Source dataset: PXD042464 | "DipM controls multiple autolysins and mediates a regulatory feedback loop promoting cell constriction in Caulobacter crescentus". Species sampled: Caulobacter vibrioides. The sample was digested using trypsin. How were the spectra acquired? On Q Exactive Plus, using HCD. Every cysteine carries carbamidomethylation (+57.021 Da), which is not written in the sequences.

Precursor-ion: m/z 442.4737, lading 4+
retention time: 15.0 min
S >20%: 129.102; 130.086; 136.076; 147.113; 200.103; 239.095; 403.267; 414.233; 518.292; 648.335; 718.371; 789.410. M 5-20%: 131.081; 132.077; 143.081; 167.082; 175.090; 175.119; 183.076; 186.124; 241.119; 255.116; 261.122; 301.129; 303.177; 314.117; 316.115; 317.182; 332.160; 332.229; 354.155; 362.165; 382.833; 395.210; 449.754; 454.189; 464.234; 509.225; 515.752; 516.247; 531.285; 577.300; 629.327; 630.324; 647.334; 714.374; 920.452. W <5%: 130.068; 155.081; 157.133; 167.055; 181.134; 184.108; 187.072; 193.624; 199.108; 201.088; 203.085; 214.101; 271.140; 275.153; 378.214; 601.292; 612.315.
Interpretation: KSTPYAAQMAAEDAGKK
ID confidence: 99%
Formula: C75H123N21O26S | Calculated mass: 1765.8669 Da | Precursor error: -0.7 ppm | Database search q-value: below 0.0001 | From protein: Small ribosomal subunit protein uS11 (rpsK, B8H4F7) | Residues: 57-73 | Order not shown by the fragments: K1-T3, A7-Q8, G15-K16
Fragment matches: 147.113 (y1), 332.229 (y3), 403.267 (y4), 518.292 (y5), 647.334 (y6), 718.371 (y7), 789.410 (y8), 395.210 (y8^2), 920.452 (y9), 317.182 (b3), 414.233 (b4), 577.300 (b5), 648.335 (b6), 129.102 (y1-H2O), 130.086 (y1-NH3), 193.624 (y4-NH3^2), 629.327 (y6-H2O), 515.752 (y10-H2O^2), 199.108 (b2-NH3), 630.324 (b6-H2O), 516.247 (b10-H2O^2), 143.081 (int. AA), 175.090 (int. MA-CO), 183.076 (int. AE-H2O), 186.124 (int. GK), 187.072 (int. DA), 200.103 (int. AQ), 201.088 (int. AE), 203.085 (int. MA), 261.122 (int. PY), 271.140 (int. AAQ), 316.115 (int. AED), 332.160 (int. PYA), 136.076 (Imm-Y)